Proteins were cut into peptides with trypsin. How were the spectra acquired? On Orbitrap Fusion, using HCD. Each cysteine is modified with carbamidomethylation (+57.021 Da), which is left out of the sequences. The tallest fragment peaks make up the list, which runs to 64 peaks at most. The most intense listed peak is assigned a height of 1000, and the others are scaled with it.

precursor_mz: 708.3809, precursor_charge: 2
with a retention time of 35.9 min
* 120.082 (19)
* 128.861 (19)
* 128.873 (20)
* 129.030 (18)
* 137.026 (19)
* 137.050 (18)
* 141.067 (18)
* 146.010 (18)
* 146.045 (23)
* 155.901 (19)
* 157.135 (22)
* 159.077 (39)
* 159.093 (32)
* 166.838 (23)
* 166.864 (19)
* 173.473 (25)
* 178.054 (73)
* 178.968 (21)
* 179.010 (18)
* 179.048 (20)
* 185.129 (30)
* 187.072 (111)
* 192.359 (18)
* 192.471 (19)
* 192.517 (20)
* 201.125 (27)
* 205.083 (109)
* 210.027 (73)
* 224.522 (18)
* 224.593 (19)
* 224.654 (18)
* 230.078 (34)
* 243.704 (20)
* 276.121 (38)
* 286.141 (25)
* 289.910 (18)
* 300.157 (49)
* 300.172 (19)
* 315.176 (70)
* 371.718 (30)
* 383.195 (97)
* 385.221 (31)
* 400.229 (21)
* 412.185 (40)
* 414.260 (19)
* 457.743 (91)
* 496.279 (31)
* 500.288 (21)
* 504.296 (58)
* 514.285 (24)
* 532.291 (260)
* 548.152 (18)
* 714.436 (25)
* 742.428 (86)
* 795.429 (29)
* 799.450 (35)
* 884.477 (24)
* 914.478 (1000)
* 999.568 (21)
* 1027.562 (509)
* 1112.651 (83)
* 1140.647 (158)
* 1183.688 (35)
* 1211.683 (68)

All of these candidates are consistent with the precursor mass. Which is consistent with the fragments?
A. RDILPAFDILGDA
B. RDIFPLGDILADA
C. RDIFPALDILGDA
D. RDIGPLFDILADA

B fits best. Matched b and y ions per candidate: 3 for A, 15 for B, 5 for C and 11 for D.

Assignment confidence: very strong
Fragment assignments:
Imm-F	120.08
internal-LA-CO	157.14
internal-LA	185.13
y2-H2O	187.07
y2	205.08
y3	276.12
internal-LGD	286.14
internal-LAD	300.16
b6(2+)	371.72
internal-PLGD	383.20
b3	385.22
b7(2+)	400.23
b8(2+)	457.74
internal-PLGDI	496.28
a4	504.30
b9(2+)	514.29
b4	532.29
a6	714.44
b6	742.43
b7	799.45
y9	884.48
b8	914.48
a9	999.57
b9	1027.56
a10	1112.65
b10	1140.65
a11	1183.69
b11	1211.68